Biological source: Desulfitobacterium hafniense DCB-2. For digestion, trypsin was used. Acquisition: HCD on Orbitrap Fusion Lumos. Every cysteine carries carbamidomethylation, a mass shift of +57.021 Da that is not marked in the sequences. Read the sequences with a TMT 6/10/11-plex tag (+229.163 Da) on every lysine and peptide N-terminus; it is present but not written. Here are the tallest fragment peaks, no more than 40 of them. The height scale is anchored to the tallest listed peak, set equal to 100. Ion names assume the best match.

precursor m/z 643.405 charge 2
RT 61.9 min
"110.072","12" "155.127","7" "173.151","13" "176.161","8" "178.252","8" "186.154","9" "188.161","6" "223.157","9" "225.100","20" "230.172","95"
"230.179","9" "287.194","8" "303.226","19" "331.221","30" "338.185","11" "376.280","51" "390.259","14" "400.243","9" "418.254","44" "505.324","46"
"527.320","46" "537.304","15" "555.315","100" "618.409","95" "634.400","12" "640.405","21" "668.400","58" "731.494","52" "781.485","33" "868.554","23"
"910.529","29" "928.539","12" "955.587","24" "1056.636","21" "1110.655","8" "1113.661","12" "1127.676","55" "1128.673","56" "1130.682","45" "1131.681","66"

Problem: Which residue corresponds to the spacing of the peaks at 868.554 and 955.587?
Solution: Gap of 87.033 observed, consistent with residue mass 87.032 for serine (S).

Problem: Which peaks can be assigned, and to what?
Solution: [(110.072, "imm. H"), (225.100, "internal-SH"), (230.172, "tag ion"), (303.226, "a1"), (331.221, "b1"), (338.185, "internal-SHI"), (376.280, "y1"), (390.259, "a2"), (400.243, "b2-H2O"), (418.254, "b2"), (505.324, "y2"), (527.320, "a3"), (537.304, "b3-H2O"), (555.315, "b3"), (618.409, "y3"), (634.400, "prec-H2O^2"), (640.405, "a4"), (668.400, "b4"), (731.494, "y4"), (781.485, "b5"), (868.554, "y5"), (910.529, "b6"), (955.587, "y6")]

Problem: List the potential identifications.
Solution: TSHILEK
Confidence in the match: firm, 99%
Could also be: -

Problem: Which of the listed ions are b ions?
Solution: b1, b2, b3, b4, b5 and b6.

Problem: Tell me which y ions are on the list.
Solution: y1, y2, y3, y4, y5 and y6.

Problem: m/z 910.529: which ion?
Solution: m/z: 910.529 | Ion: b6 | Description: the first 6 residues (TSHILE), charge 1+